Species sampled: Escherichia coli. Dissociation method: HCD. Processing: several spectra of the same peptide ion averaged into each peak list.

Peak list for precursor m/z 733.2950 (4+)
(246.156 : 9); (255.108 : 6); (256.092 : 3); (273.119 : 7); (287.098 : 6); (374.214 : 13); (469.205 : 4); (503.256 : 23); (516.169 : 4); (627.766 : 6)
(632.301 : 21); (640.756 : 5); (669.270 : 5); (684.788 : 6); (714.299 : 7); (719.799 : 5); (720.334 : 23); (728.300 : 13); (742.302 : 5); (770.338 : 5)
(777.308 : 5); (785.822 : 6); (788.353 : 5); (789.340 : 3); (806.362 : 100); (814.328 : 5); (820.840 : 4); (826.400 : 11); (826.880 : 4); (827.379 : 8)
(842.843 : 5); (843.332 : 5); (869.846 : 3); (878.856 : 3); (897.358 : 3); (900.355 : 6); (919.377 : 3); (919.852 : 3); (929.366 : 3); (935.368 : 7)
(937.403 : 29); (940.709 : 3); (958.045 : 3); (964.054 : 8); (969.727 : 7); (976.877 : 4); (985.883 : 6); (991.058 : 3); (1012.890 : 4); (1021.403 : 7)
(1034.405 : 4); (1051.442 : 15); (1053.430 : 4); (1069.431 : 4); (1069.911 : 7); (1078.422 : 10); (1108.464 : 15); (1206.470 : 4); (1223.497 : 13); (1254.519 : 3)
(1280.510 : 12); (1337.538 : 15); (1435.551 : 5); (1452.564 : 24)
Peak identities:
246.156 → y(2)
287.098 → b(3)
374.214 → y(3)
469.205 → y(8) 2+
503.256 → y(4)
632.301 → y(5)
788.353 → y(7)-H2O
789.340 → y(7)-NH3
806.362 → y(7)
843.332 → b(9)-H2O
937.403 → y(8)
1051.442 → y(9)
1108.464 → y(10)
Best hit: NDGSEGMLGAGTGM(ox)DANGGNGNMSSEEQAR, 0.50 or NDGSEGM(ox)LGAGTGMDANGGNGNMSSEEQAR, 0.35
The site of the modification is ambiguous.
Organism: Escherichia coli